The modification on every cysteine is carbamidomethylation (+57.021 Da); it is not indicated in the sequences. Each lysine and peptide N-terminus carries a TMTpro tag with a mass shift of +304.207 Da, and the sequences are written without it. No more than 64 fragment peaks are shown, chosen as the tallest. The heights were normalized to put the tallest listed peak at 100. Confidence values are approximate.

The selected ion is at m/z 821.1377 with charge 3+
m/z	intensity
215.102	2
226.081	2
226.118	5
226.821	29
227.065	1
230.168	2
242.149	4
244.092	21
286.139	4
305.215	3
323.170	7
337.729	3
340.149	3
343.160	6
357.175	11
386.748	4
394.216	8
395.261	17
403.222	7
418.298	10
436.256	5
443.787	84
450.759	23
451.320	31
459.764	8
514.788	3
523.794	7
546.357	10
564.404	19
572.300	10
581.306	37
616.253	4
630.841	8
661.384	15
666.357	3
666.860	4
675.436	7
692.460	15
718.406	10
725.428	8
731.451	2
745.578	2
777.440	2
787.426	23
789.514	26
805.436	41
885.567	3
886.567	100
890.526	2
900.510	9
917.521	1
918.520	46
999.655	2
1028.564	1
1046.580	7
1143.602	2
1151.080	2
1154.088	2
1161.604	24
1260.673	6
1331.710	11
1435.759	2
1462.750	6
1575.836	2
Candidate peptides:
1) LQDGSIQDVAMIPPQIK, probability 99%
Mods: only the fixed ones | Elemental formula: C97[13C]14H187N23[15N]4O32S | Monoisotopic mass: 2460.3907 Da | Precursor mass error: +0.2 ppm | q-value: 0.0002 | From protein: Ribonucleoside-diphosphate reductase (nrdA, Q6MLM3) | Position in protein: 663-679 | Taxon: Bdellovibrio bacteriovorus | Observed mass: 2460.391 Da | Residues the ladder does not order: none
Labelled peaks:
886.567 y5
443.787 y5^2
918.520 b6
805.436 b5
451.320 y1
789.514 y4
1161.604 b8
787.426 b5-18
244.092 int QD
564.404 y2
395.261 y4^2
692.460 y3
661.384 b3
357.175 int IQD
1331.710 b10
718.406 b4
418.298 b1
546.357 b2
900.510 b6-18
323.170 int PPQ
1046.580 b7
675.436 y3-17
1462.750 b11
1260.673 b9
343.160 int QDV
226.118 int PQ
436.256 int IPPQ
242.149 int IQ
286.139 int DVA
386.748 y4-17^2
305.215 whole tag
999.655 y6
890.526 a6
215.102 int DV
1575.836 b12
777.440 a5
1143.602 b8-18
1028.564 b7-18

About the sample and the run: Sample: Bdellovibrio bacteriovorus HD100. Sample details: strain: HD100 and K-12 MG1655; material: cell pellet; genotype: wild type; medium: Ca/HEPES buffer. Enzyme used for proteolysis: trypsin. Measurements were performed with Orbitrap Fusion Lumos as the instrument.